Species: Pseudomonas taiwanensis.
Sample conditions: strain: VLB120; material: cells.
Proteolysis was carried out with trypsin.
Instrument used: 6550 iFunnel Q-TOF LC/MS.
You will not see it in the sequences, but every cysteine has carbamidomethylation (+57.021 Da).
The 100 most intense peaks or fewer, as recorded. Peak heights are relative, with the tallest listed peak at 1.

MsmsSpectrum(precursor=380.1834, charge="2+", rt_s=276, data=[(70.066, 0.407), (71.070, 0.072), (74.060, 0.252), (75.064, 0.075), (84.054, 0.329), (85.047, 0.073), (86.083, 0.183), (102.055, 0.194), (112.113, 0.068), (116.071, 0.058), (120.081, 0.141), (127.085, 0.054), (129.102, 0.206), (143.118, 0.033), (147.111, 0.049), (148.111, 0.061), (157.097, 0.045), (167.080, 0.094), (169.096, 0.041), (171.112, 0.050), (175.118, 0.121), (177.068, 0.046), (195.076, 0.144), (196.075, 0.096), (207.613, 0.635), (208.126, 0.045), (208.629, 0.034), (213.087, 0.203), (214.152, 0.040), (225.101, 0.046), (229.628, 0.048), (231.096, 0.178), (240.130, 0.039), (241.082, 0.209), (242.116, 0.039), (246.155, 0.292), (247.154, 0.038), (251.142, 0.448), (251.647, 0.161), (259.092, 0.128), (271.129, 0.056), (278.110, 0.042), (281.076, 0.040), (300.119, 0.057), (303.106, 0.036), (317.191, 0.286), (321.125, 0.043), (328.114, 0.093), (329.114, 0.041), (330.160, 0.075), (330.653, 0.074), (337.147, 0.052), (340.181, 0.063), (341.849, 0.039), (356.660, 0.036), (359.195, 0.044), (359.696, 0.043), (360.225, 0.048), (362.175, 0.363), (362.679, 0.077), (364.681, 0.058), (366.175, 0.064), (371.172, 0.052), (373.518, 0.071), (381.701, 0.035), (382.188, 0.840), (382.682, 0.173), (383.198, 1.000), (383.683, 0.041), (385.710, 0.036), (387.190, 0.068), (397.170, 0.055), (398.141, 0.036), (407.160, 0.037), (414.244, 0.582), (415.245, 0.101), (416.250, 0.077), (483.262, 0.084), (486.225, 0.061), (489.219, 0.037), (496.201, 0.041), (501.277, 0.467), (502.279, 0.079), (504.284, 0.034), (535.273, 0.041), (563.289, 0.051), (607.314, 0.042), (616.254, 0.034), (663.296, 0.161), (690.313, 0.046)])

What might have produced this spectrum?
  EESPAAR (confidence 0.99)

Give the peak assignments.
y(1) = 175.118, y(2) = 246.155, y(3) = 317.191, y(4) = 414.244, y(5) = 501.277, y(5)++ = 251.142, b(2) = 259.092, y(5)-H2O = 483.262, b(2)-H2O = 241.082, b(3)-H2O = 328.114, b(5)-H2O = 496.201, a(1) = 102.055, a(2) = 231.096, immonium P = 70.066, immonium P 13C = 71.070, y(5)++ 13C = 251.647, y(4) 13C = 415.245, y(5) 13C = 502.279